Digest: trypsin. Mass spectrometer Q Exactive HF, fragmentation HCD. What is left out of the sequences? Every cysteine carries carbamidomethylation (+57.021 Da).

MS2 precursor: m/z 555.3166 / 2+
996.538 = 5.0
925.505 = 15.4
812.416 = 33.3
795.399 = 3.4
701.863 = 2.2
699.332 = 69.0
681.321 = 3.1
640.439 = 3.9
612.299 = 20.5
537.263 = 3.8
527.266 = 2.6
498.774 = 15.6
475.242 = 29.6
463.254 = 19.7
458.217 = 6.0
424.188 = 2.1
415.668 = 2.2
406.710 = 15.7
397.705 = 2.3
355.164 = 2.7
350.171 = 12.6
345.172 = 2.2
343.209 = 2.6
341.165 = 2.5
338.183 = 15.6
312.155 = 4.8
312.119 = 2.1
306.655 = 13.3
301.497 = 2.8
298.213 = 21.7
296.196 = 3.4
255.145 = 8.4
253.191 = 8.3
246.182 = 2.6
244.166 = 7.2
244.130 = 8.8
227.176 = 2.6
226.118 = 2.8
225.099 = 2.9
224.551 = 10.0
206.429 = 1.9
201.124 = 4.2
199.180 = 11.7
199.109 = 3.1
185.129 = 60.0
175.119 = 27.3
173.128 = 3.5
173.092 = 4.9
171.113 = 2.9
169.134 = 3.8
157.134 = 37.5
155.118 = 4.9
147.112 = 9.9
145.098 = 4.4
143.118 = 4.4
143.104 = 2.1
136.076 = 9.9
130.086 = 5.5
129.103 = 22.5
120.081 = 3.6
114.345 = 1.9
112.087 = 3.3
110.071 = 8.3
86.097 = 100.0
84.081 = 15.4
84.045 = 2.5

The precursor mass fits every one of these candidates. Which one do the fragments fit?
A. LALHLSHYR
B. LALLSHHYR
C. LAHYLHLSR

B - LALLSHHYR.

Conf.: 99%
Annotation:
- 175.119: y1
- 338.183: y2
- 475.242: y3
- 612.299: y4
- 306.655: y4(2+)
- 699.332: y5
- 350.171: y5(2+)
- 812.416: y6
- 406.710: y6(2+)
- 925.505: y7
- 463.254: y7(2+)
- 996.538: y8
- 498.774: y8(2+)
- 185.129: b2
- 298.213: b3
- 458.217: y3-NH3
- 681.321: y5-H2O
- 341.165: y5-H2O(2+)
- 397.705: y6-H2O(2+)
- 157.134: a2
- 173.128: int. LS-CO
- 199.180: int. LL-CO
- 201.124: int. LS
- 225.099: int. SH
- 227.176: int. LL
- 86.097: imm. L/I
- 110.071: imm. H
- 112.087: imm. R-NH3
- 136.076: imm. Y